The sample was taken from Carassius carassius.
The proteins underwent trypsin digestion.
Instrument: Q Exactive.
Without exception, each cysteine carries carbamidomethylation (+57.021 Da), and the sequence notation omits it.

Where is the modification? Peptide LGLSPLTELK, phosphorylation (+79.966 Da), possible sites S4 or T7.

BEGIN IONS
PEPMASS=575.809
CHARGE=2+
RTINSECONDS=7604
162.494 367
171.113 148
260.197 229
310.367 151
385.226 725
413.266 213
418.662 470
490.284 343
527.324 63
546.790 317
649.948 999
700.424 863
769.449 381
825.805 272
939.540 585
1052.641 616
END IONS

S4 is the modified position, so the peptide reads LGLS[Phospho]PLTELK. There is a fit between y4 at 490.284 and y6 at 700.424 and S4, and none between y4 at 490.284 and y6 at 700.424 and T7.

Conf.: 99%
Annotated peaks: 171.113 = b2, 260.197 = y2, 385.226 = y7-H3PO4²⁺, 490.284 = y4, 700.424 = y6, 769.449 = y7-H3PO4, 939.540 = y9-H3PO4